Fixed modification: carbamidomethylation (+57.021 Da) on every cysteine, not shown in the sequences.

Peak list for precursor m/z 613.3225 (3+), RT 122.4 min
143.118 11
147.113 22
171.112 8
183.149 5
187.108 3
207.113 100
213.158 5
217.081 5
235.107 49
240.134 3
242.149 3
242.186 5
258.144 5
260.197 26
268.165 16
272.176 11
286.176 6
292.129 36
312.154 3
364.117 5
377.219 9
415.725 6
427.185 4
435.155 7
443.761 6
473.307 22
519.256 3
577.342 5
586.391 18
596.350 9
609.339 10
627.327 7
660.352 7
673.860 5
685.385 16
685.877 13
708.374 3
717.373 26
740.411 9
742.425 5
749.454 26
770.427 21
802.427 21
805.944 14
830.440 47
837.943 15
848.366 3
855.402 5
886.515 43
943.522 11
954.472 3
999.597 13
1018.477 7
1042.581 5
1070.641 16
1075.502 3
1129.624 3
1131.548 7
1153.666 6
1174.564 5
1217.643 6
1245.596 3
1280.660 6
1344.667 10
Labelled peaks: [(147.11, "y1"), (260.20, "y2"), (473.31, "y5"), (586.39, "y6"), (749.45, "y7"), (886.52, "y8"), (443.76, "y8(2+)"), (999.60, "y9"), (1070.64, "y10"), (609.34, "y11(2+)"), (673.86, "y12(2+)"), (717.37, "y13(2+)"), (802.43, "y15(2+)"), (837.94, "y16(2+)"), (235.11, "b2"), (292.13, "b3"), (242.19, "y2-18"), (1153.67, "y11-64"), (577.34, "y11-64(2+)"), (708.37, "y13-18(2+)"), (770.43, "y15-64(2+)"), (805.94, "y16-64(2+)"), (207.11, "a2"), (143.12, "internal-GL-28"), (171.11, "internal-GL"), (213.16, "internal-VL"), (217.08, "internal-SE"), (240.13, "internal-GLS-18"), (242.15, "internal-AGL"), (258.14, "internal-GLS"), (364.12, "internal-SEM(+15.99)"), (435.16, "internal-SEM(+15.99)A")]
Best candidate: YAGLSEM(+15.99)ALHYIGGVLK
Confidence in the match: 99%
Elemental formula: C84H132N20O24S
Theoretical neutral mass: 1836.9444 Da
Precursor error: +0.7 ppm
Share of listed intensity explained: 69%
Protein match: Glutamine synthetase (B9G79_16980, A0A1Z3NCI2)
Species: Bdellovibrio bacteriovorus
Neutral mass: 1836.946 Da
Order not shown by the fragments: G13-V15

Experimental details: Experimental condition: organism: Bdellovibrio bacteriovorus; material: cells; extract: whole cell extract; method: Q Exactive, HCD, 120 min gradient. Enzyme used for proteolysis: trypsin. Peptides were fragmented with HCD.